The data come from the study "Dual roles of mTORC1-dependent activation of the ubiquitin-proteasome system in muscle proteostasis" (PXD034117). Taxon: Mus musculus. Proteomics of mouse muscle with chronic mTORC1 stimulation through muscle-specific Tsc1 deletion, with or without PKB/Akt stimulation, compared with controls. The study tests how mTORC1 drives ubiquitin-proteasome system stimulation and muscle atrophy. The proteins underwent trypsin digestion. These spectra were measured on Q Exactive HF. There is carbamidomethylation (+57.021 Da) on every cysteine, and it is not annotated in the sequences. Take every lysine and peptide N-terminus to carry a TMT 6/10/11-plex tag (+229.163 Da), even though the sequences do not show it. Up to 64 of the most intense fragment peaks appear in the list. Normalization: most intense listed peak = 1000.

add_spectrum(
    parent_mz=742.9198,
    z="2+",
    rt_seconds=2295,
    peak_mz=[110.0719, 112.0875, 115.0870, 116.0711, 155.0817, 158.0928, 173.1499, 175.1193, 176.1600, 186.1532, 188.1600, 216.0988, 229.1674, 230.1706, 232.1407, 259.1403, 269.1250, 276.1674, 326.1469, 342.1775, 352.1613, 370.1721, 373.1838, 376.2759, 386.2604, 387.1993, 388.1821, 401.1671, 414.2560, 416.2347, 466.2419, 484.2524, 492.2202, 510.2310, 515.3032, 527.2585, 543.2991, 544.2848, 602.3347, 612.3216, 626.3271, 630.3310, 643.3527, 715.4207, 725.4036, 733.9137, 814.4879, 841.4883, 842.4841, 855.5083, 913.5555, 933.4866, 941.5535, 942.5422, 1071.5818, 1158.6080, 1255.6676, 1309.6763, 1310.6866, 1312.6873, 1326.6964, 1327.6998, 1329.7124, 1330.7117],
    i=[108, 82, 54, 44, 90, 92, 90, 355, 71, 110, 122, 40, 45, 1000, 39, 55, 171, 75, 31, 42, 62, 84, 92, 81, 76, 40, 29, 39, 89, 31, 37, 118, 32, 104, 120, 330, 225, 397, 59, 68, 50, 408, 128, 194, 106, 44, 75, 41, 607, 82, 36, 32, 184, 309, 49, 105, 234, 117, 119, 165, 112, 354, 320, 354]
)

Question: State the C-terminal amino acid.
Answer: R, that is, arginine.

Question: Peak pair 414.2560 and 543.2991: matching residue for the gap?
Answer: Spacing 129.0431 -> glutamate (E), residue mass 129.0426.

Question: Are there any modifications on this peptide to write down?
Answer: None.

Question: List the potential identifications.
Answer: {"PSESIVVPGNTR": 0.99}

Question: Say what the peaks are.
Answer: 112.0875: immonium R-NH3; 155.0817: int. PG; 158.0928: y1-NH3; 175.1193: y1; 216.0988: int. NT; 230.1706: tag ion; 259.1403: y2-NH3; 269.1250: int. PGN; 276.1674: y2; 370.1721: int. PGNT; 373.1838: y3-NH3; 386.2604: a2; 414.2560: b2; 515.3032: a3; 527.2585: y5-NH3; 543.2991: b3; 544.2848: y5; 602.3347: a4; 612.3216: b4-H2O; 626.3271: y6-NH3; 630.3310: b4; 643.3527: y6; 725.4036: b5-H2O; 733.9137: precursor-H2O^2; 814.4879: a6; 842.4841: b6; 855.5083: y8; 913.5555: a7; 941.5535: b7; 942.5422: y9; 1071.5818: y10; 1158.6080: y11

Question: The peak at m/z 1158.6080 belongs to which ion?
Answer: m/z 1158.6080 is labelled y11, which refers to the last 11 residues (SESIVVPGNTR), charge 1+.

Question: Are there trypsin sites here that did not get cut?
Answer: Missed cleavages: none.

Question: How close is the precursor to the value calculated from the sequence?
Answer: Error +3.6 ppm vs. calculated m/z 742.9171.